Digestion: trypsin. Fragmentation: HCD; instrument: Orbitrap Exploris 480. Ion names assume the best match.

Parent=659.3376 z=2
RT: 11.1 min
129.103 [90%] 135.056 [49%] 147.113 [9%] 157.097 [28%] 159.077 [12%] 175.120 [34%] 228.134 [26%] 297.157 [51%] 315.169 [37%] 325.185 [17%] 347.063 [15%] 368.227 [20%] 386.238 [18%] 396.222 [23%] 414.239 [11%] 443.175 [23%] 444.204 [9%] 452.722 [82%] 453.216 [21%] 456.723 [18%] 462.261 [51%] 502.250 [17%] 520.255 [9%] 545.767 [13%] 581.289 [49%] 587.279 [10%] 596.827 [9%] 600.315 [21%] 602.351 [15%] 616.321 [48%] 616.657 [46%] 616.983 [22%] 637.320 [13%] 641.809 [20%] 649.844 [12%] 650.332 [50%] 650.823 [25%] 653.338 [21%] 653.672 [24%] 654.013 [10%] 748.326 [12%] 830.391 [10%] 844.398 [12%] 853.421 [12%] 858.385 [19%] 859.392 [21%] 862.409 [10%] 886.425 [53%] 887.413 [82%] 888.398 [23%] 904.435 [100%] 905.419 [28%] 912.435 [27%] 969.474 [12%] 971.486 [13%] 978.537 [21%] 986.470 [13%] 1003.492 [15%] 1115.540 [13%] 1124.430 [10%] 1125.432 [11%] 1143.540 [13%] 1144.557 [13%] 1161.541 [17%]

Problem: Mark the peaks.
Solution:
y(1) 175.120
y(3) 462.261
y(7) 904.435
y(7) 2+ 452.722
y(8) 1003.492
y(8) 2+ 502.250
y(9) 2+ 545.767
y(10) 2+ 581.289
b(2) 157.097
b(3) 228.134
b(4) 315.169
b(5) 414.239
b(11) 1143.540
y(7)-H2O 886.425
y(7)-NH3 887.413
y(7)-NH3 2+ 444.204
y(8)-NH3 986.470
y(10)-NH3 1144.557
b(4)-H2O 297.157
b(5)-H2O 396.222
a(2) 129.103
a(5) 386.238
precursor-H2O 2+ 650.332
precursor-NH3 2+ 650.823
int AS 159.077
int PTED 443.175

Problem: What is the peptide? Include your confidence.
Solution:
* GVASVPTEDRMR	high

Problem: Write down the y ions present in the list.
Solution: y1, y3, y7, y8, y9 and y10.

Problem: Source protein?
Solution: 4-hydroxybutyryl-CoA dehydratase/vinylacetyl-CoA-Delta-isomerase (DEACI_0207, A0A8S0WVH0), residues 414 to 425.

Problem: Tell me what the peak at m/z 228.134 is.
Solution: m/z 228.134, ion b(3), the first 3 residues (GVA), charge 1+.